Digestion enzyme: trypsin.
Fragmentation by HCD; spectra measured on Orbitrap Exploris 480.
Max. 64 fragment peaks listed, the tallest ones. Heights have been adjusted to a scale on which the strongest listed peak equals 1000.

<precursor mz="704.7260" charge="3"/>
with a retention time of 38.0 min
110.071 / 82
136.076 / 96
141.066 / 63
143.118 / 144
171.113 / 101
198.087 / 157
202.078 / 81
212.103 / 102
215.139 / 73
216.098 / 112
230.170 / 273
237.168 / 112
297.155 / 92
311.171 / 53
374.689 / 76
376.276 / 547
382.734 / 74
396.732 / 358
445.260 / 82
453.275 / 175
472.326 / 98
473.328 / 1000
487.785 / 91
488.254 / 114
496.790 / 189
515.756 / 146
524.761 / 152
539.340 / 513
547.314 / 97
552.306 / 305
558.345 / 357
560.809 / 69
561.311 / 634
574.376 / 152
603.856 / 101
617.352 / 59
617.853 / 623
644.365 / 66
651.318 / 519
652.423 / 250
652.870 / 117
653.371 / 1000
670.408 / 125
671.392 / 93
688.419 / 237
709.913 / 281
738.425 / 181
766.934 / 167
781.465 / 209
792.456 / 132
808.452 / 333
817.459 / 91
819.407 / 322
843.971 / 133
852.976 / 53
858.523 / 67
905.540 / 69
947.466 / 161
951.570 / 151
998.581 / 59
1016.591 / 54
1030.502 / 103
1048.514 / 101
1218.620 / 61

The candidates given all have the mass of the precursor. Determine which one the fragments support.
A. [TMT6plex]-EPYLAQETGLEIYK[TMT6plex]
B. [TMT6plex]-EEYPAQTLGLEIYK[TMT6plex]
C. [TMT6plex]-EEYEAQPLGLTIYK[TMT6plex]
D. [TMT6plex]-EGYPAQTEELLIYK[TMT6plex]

Answer: B

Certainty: confident, 99%
Peak assignments: 136.08 is imm. Y, 230.17 is intact tag, 297.16 is internal-PAQ, 376.28 is y1, 488.25 is b2, 539.34 is y2, 651.32 is b3, 652.42 is y3, 781.47 is y4, 819.41 is b5, 947.47 is b6, 951.57 is y6, 1030.50 is b7-H2O, 1048.51 is b7, 1218.62 is b9